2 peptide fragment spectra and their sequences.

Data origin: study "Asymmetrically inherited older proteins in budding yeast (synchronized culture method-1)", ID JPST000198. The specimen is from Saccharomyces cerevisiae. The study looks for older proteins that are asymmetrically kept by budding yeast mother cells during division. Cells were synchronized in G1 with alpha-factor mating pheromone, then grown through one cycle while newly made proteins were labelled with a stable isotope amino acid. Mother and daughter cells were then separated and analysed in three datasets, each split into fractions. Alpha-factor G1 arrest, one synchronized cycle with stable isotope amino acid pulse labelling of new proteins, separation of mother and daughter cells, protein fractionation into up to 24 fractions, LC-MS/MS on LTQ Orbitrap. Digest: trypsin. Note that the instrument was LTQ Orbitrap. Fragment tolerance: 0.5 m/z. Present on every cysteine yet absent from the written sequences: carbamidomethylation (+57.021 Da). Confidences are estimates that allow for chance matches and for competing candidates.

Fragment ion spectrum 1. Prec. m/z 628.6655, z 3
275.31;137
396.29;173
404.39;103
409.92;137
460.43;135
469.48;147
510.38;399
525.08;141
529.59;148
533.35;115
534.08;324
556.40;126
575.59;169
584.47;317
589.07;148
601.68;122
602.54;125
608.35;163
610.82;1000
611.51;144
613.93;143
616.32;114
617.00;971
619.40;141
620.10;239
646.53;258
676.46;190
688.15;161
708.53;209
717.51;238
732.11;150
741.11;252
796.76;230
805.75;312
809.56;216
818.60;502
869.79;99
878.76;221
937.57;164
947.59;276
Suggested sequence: RPQQPTTQETALEEKK (99%)
Formula: C79H134N24O29 | Mass error: -0.1 ppm | Intensity explained: 70%
Peaks accounted for:
275.31;137 "y2"
396.29;173 "?"
404.39;103 "y3"
409.92;137 "y7²⁺"
460.43;135 "b8-H2O²⁺"
469.48;147 "b8²⁺"
510.38;399 "b4"
525.08;141 "b9-H2O²⁺"
529.59;148 "?"
533.35;115 "y4"
534.08;324 "b9²⁺"
556.40;126 "?"
575.59;169 "b10-H2O²⁺"
584.47;317 "b10²⁺"
589.07;148 "y10²⁺"
601.68;122 "?"
602.54;125 "?"
608.35;163 "?"
610.82;1000 "b11-H2O²⁺"
611.51;144 "?"
613.93;143 "?"
616.32;114 "?"
617.00;971 "?"
619.40;141 "?"
620.10;239 "b11²⁺"
646.53;258 "y5"
676.46;190 "b12²⁺"
688.15;161 "y12²⁺"
708.53;209 "b6"
717.51;238 "y6"
732.11;150 "b13-H2O²⁺"
741.11;252 "b13²⁺"
796.76;230 "?"
805.75;312 "b14²⁺"
809.56;216 "b7"
818.60;502 "y7"
869.79;99 "b15²⁺"
878.76;221 "?"
937.57;164 "b8"
947.59;276 "y8"

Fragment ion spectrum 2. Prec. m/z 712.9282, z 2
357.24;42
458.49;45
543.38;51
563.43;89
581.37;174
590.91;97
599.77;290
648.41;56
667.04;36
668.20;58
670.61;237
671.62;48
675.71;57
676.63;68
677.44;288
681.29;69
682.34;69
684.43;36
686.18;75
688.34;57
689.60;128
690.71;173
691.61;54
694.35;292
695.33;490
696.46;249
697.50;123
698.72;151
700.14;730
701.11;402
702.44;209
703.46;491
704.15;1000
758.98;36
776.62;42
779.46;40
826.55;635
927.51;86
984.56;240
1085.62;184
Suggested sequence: LLLTGTPLQNNLK (90%)
Formula: C64H113N17O19 | Mass error: +1.4 ppm | Intensity explained: 41%
Peaks accounted for:
357.24;42 "y3-NH3"
458.49;45 "?"
543.38;51 "y10²⁺"
563.43;89 "?"
581.37;174 "b6-H2O"
590.91;97 "y11-H2O²⁺"
599.77;290 "y11²⁺"
648.41;56 "?"
667.04;36 "?"
668.20;58 "?"
670.61;237 "?"
671.62;48 "?"
675.71;57 "?"
676.63;68 "?"
677.44;288 "?"
681.29;69 "?"
682.34;69 "?"
684.43;36 "?"
686.18;75 "?"
688.34;57 "?"
689.60;128 "?"
690.71;173 "?"
691.61;54 "?"
694.35;292 "?"
695.33;490 "?"
696.46;249 "b7"
697.50;123 "b7 13C"
698.72;151 "?"
700.14;730 "?"
701.11;402 "?"
702.44;209 "?"
703.46;491 "?"
704.15;1000 "p-H2O²⁺"
758.98;36 "?"
776.62;42 "?"
779.46;40 "?"
826.55;635 "y7"
927.51;86 "y8"
984.56;240 "y9"
1085.62;184 "y10"